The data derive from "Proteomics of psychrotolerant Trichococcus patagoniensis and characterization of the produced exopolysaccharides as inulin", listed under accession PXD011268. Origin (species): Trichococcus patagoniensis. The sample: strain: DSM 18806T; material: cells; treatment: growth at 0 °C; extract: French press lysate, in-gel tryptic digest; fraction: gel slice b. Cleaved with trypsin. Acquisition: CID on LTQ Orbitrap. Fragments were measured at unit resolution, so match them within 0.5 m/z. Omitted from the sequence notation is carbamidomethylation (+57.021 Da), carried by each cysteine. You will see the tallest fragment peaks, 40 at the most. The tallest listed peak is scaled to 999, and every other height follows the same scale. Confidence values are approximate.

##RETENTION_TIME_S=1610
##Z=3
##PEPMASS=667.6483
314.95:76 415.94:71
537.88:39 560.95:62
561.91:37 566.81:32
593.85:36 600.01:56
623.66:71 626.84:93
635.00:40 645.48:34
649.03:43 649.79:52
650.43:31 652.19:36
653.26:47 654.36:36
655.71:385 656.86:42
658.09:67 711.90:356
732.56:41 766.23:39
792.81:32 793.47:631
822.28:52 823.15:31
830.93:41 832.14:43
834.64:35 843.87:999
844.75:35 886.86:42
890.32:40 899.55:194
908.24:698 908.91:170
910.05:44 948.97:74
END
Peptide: NAETYN[Deamidated]GKLNELDEAYR, 0.90; alternatively NAETYNGKLN[Deamidated]ELDEAYR, 0.05
The fragments leave the site open.
Calculated mass: 1999.9123 Da | Mass error: +5.4 ppm | Neutral mass: 1999.923 Da | Stretches of unproven order: N1-A2, N6-E11, D13-R17
Annotated peaks, assuming the first: y5 at 653.26 | y6 +L at 766.23 | y12++ at 711.90 | y13++ +Y at 793.47 | y14++ +T at 843.87 | y15++ +E at 908.24 | b3 +NAE at 314.95 | b4 +T at 415.94 | y15-H2O++ at 899.55